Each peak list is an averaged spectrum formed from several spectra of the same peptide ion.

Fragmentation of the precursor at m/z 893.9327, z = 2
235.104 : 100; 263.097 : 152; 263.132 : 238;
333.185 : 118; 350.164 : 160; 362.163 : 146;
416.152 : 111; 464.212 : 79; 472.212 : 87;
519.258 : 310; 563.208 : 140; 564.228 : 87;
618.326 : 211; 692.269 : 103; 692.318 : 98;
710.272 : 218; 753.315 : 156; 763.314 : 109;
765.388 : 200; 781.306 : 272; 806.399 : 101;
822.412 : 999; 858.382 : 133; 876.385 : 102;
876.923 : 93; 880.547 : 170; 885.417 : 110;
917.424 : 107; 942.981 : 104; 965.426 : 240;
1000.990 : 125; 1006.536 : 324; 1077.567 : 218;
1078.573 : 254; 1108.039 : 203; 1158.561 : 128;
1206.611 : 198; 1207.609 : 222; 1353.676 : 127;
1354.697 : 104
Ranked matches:
#1 AC[Carbamidomethyl]TTFEALAGFVWSAR (very high, 99%)
Calculated mass: 1785.8508 Da; Matched intensity: 66%; Cleavages seen: 9 of 15
Interpreted peaks: y3 (333.185) | y4 (519.258) | y5 (618.326) | y6 (765.388) | y7 (822.412) | y9 (1006.536) | y10 (1077.567) | y11 (1206.611) | y12 (1353.676) | b6 (710.272) | b7 (781.306) | b9 (965.426) | b4-H2O (416.152) | b6-H2O (692.269) | b8-H2O (876.385) | a7 (753.315) | prec-NH3++ (885.417) | int TTF (350.164) | y10 M+1 (1078.573) | y11 M+1 (1207.609) | y12 M+1 (1354.697)

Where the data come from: Organism of origin: Zea mays. Note that fragmentation was by CID.